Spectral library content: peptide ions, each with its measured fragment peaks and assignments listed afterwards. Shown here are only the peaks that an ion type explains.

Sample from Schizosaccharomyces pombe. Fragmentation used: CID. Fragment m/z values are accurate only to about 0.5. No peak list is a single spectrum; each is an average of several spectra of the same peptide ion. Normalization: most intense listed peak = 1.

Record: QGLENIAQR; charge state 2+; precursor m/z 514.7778
(175.0,0.036) [y_1] (282.0,0.026) [b_3-NH3] (303.2,0.068) [y_2] (357.2,0.025) [y_3-NH3] (374.2,0.238) [y_3] (375.3,0.023) [y_3 iso1] (410.2,0.040) [b_4-H2O] (487.3,0.105) [y_4]
(488.2,0.020) [y_4 iso1] (505.9,1.000) [parent-H2O(2+)] (525.2,0.040) [b_5-NH3] (584.4,0.020) [y_5-NH3] (601.3,0.163) [y_5] (602.3,0.029) [y_5 iso1] (638.3,0.181) [b_6-NH3] (639.3,0.037) [b_6-NH3 iso1]
(709.3,0.047) [b_7-NH3] (730.4,0.065) [y_6] (731.5,0.022) [y_6 iso1] (843.4,0.039) [y_7] (844.4,0.014) [y_7 iso1]
Confidence in the match: 99%

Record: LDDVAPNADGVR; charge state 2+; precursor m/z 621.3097
(331.2,0.047) [y_3] (344.1,0.089) [b_3] (429.3,0.023) [y_4-NH3] (443.3,0.122) [b_4] (446.1,0.083) [y_4] (486.2,0.090) [a_5] (496.1,0.081) [b_5-H2O] (514.3,0.374) [b_5]
(515.3,0.062) [b_5 iso1] (612.6,0.187) [parent-H2O(2+)] (728.4,1.000) [y_7] (729.4,0.207) [y_7 iso1] (799.4,0.649) [y_8] (800.5,0.090) [y_8 iso1] (911.5,0.048) [b_9] (1013.5,0.065) [y_10]
Confidence in the match: 99%

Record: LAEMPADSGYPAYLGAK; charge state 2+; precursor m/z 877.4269
(275.0,0.014) [y_3] (314.0,0.049) [b_3] (445.0,0.072) [b_4] (613.2,0.031) [b_6] (655.4,0.274) [y_13(2+)] (719.3,0.261) [y_7] (720.7,0.231) [y_14(2+)] (728.2,0.056) [b_7]
(785.3,0.064) [y_15(2+)] (797.2,0.023) [b_8-H2O] (815.1,0.069) [b_8] (821.0,0.021) [y_16(2+)] (854.3,0.020) [b_9-H2O] (939.4,0.132) [y_9] (940.5,0.026) [y_9 iso1] (1017.3,0.057) [b_10-H2O]
(1018.3,0.023) [b_10-H2O iso1] (1026.4,0.118) [y_10] (1027.3,0.033) [y_10 iso1] (1035.2,0.186) [b_10] (1036.3,0.041) [b_10 iso1] (1141.4,0.093) [y_11] (1142.5,0.023) [y_11 iso1] (1212.5,0.048) [y_12]
(1213.3,0.027) [y_12 iso1] (1291.4,0.031) [y_13-H2O] (1309.4,1.000) [y_13] (1310.5,0.284) [y_13 iso1] (1366.3,0.039) [b_13] (1367.4,0.017) [b_13 iso1] (1440.4,0.033) [y_14] (1441.6,0.017) [y_14 iso1]
Confidence in the match: 99%